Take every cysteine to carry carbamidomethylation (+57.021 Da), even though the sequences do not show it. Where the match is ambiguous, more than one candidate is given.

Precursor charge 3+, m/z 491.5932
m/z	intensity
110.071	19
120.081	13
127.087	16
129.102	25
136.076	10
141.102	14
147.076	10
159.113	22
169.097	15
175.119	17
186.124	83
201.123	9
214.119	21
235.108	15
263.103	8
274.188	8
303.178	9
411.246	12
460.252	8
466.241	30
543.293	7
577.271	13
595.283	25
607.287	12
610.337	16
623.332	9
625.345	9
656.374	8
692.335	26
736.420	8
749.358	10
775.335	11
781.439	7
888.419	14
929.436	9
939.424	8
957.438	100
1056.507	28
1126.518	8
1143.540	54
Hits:
1. LGHFLGVGPEYAGR	near certain
Calculated monoisotopic mass: 1471.7572 Da | Error: +0.4 ppm | Share of listed intensity explained: 30% | Bonds covered: 7 of 13 | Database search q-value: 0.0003 | Measured neutral mass: 1471.758 Da | Order not shown by the fragments: L1-G6, A12-G13
Marked peaks: 110.07 -> immonium H | 120.08 -> immonium F | 136.08 -> immonium Y | 175.12 -> y1 | 214.12 -> internal-GVG | 303.18 -> y3 | 466.24 -> y4 | 577.27 -> y5-H2O | 595.28 -> y5 | 625.35 -> b6 | 692.34 -> y6 | 749.36 -> y7 | 781.44 -> b8 | 888.42 -> y9-NH3

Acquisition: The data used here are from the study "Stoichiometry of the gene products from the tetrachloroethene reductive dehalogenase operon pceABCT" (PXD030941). Digestion enzyme: trypsin. Instrument | Orbitrap Exploris 480.